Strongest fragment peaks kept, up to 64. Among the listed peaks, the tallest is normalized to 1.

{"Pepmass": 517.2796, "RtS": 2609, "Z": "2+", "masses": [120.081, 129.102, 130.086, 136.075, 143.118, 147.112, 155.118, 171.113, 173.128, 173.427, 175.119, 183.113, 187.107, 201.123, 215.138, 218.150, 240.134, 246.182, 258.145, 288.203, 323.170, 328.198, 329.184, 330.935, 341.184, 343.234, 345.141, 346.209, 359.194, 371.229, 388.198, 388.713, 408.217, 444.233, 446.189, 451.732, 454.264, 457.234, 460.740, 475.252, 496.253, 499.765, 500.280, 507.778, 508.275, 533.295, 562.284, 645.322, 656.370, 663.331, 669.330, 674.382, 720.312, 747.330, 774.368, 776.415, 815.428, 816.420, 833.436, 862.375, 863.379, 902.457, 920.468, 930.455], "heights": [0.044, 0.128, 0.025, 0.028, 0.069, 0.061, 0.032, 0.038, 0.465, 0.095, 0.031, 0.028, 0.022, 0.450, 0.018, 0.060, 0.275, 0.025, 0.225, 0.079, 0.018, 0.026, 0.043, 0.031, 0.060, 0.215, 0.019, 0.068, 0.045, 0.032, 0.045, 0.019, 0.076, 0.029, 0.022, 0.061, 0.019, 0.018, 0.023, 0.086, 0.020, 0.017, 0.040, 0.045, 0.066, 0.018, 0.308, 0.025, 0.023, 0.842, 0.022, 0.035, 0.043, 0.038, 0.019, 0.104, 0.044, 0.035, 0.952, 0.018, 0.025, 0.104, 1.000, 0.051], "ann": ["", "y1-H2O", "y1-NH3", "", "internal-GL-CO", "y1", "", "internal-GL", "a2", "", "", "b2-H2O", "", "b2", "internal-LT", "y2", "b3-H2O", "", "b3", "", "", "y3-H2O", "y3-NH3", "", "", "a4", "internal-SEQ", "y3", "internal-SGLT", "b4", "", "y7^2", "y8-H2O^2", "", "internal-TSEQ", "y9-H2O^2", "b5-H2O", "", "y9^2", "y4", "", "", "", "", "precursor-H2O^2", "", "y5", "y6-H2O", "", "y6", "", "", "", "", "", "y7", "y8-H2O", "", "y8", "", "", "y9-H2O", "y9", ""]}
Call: ISGLTSEQAK [0.99]
Precursor mass error: -0.5 ppm
Matched intensity: 86%
Backbone bonds with an ion: 9 of 9

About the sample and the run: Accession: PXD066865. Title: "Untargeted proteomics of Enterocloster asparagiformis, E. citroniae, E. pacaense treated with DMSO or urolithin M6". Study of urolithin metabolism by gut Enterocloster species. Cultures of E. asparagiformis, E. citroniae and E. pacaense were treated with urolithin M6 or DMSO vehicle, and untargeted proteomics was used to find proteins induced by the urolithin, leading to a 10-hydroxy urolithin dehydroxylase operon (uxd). Recorded for this sample: material: cell lysate; treatment: vehicle (DMSO); time: 4 h. The sample was digested using trypsin. The mass spectrometer used for acquisition was Orbitrap Fusion.